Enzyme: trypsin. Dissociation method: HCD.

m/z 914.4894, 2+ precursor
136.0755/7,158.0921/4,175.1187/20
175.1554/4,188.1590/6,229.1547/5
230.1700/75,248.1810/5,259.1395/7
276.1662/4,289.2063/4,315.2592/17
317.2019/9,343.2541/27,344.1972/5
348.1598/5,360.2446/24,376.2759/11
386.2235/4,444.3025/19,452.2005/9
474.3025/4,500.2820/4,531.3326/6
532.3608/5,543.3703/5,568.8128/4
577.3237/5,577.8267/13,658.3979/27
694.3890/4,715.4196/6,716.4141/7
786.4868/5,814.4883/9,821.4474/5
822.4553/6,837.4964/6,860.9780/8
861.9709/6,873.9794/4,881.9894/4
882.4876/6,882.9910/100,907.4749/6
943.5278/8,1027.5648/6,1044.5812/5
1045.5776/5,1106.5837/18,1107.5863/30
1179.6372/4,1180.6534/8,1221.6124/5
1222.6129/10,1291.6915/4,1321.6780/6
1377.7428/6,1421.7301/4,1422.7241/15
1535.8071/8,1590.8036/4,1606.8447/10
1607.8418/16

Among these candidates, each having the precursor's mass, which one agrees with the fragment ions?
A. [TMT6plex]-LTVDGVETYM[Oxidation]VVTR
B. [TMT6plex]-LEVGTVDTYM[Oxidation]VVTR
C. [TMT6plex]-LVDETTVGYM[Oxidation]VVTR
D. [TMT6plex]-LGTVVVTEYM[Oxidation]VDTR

[TMT6plex]-LTVDGVETYM[Oxidation]VVTR, labeled A.

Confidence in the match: 0.99
Fragment annotation: y1 175.1187, y2 276.1662, y4 474.3025, b1 343.2541, b2 444.3025, b3 543.3703, b4 658.3979, b5 715.4196, b6 814.4883, b7 943.5278, b8 1044.5812, y1-NH3 158.0921, y2-NH3 259.1395, y7-CH4SO 821.4474, y10-CH4SO 1106.5837, y11-CH4SO 1221.6124, y13-CH4SO 1421.7301, a1 315.2592, a6 786.4868, precursor-CH4SO++ 882.4876, Y immonium 136.0755, tag ion 230.1700, b8 13C 1045.5776